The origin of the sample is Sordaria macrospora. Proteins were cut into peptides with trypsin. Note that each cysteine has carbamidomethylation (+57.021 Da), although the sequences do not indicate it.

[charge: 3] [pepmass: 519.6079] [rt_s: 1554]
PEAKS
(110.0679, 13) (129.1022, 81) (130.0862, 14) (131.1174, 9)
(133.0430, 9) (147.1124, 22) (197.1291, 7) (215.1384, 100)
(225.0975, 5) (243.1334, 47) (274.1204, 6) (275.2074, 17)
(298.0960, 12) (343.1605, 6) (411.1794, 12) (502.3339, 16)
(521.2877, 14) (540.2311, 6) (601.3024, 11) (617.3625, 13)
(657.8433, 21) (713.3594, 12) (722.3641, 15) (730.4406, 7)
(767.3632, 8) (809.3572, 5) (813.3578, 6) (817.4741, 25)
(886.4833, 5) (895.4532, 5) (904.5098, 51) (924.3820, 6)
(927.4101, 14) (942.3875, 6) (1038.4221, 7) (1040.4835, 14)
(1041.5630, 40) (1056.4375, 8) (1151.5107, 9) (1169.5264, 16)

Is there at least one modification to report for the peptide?
No modification to report.

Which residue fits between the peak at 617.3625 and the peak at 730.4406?
The gap equals 113.0781 and corresponds to leucine or isoleucine (L/I), which has a residue mass of 113.0841.

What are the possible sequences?
LELCHSSLDNLKK - firm

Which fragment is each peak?
147.1124 = y1; 275.2074 = y2; 502.3339 = y4; 617.3625 = y5; 730.4406 = y6; 817.4741 = y7; 904.5098 = y8; 1041.5630 = y9; 521.2877 = y9²⁺; 601.3024 = y10²⁺; 657.8433 = y11²⁺; 722.3641 = y12²⁺; 243.1334 = b2; 1169.5264 = b10; 129.1022 = y1-H2O; 130.0862 = y1-NH3; 713.3594 = y12-H2O²⁺; 809.3572 = b7-H2O; 1151.5107 = b10-H2O; 215.1384 = a2; 225.0975 = internal-HS; 274.1204 = internal-LC; 298.0960 = internal-CH; 343.1605 = internal-LDN; 411.1794 = internal-LCH; 133.0430 = immonium C(cam)